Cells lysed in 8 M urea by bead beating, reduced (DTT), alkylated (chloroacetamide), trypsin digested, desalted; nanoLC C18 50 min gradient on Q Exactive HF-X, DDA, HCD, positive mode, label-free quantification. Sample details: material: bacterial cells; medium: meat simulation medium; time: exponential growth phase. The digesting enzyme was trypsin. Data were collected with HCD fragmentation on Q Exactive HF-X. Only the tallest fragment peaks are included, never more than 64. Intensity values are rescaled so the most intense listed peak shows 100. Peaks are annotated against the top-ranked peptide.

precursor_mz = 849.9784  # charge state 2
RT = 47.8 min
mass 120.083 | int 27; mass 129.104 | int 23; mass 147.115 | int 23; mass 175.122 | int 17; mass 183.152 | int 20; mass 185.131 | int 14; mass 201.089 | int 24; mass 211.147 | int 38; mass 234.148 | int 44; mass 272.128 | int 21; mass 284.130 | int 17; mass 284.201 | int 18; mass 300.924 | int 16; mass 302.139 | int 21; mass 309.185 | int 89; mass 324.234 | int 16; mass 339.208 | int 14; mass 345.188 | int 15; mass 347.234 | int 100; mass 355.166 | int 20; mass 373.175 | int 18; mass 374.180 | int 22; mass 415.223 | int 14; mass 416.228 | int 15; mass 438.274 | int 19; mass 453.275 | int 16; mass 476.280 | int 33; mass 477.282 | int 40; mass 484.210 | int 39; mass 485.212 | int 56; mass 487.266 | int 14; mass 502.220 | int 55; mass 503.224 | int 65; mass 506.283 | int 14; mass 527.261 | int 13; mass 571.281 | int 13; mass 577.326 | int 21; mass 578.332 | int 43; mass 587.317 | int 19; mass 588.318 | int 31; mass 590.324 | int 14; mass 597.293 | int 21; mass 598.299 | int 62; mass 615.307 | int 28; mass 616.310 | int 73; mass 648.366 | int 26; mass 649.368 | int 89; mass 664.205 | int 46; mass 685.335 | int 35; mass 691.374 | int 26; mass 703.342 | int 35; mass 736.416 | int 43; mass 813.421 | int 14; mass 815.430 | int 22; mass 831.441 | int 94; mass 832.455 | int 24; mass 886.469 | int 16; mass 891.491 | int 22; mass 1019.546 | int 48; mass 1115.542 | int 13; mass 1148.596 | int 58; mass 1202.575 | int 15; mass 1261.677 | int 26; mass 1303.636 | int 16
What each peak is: 147.115 y1 +K | 590.324 y5 | 691.374 y6 +T | 891.491 y8 +TV | 1019.546 y10 +GA | 1148.596 y11 +E | 1261.677 y12 +I | 736.416 y14++ +PL | 438.274 b5 | 415.223 y3-NH3 | 129.104 a2
Top candidate: VGAPLIEGATVTGTVE[Carbamidomethyl]K (prob. 65%)
Observed mass: 1697.942 Da